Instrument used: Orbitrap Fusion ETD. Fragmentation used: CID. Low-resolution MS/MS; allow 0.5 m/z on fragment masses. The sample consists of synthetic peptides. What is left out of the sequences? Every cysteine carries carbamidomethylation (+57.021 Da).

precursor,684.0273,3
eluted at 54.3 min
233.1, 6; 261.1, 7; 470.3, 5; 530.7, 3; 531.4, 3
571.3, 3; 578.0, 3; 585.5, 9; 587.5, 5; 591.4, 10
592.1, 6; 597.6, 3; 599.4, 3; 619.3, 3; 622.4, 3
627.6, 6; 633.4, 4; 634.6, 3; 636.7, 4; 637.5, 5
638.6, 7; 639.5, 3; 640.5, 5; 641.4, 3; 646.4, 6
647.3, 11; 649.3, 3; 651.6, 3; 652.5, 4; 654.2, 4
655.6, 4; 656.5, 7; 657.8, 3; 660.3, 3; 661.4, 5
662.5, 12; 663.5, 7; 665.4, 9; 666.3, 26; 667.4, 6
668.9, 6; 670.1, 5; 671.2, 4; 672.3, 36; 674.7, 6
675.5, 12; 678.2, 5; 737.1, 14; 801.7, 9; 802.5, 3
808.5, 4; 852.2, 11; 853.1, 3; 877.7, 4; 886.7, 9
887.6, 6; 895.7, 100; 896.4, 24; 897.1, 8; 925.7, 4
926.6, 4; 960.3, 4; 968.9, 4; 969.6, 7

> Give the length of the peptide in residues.
The peptide has 18 residues.

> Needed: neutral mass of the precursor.
2049.060 Da [(m/z − 1.00728) × 3].

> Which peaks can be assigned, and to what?
662.5 y6 | 737.1 y13(2+) | 801.7 y14(2+) | 852.2 y15(2+) | 895.7 y16(2+) | 261.1 b2 | 886.7 y16-18(2+) | 591.4 y16-18(3+) | 233.1 a2

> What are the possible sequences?
LFSTELSVLHNFFSPSPK
Confidence: high, 99%